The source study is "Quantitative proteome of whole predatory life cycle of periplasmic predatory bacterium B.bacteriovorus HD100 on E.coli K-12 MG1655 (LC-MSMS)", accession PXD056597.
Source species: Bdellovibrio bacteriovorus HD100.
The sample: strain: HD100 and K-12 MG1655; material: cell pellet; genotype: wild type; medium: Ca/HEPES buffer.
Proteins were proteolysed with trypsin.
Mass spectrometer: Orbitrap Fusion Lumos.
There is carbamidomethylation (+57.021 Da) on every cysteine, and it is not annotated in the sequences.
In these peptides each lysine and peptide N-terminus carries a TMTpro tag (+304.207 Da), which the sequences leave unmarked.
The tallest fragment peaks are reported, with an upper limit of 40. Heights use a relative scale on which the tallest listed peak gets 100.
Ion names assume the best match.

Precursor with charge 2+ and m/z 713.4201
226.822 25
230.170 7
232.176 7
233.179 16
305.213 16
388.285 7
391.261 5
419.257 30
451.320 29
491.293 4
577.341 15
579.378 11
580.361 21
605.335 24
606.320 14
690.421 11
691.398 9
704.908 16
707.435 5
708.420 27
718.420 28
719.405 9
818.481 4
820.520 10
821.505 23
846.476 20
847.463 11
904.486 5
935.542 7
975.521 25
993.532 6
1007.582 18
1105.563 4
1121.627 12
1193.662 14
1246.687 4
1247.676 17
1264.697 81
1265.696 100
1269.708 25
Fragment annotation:
y1+ +K 451.320
y3+ +GA 579.378
y4+ +Q 707.435
y5+ +L 820.520
y6+ +D 935.542
b1+ +W 491.293
b2+ +D 606.320
b3+ +L 719.405
b4+ +Q 847.463
b5+ +G 904.486
b6+ +A 975.521
p-NH3++ 704.908
cleaved tag 305.213
Peptide: WDLQGAK
Probability: 99%
Chemical formula: C53[13C]14H106N12[15N]4O17 | Mass error: -1.2 ppm | Share of listed intensity explained: 22% | Bond coverage: 6 of 6 | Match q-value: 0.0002 | Protein's organism: Bdellovibrio bacteriovorus | Observed mass: 1424.826 Da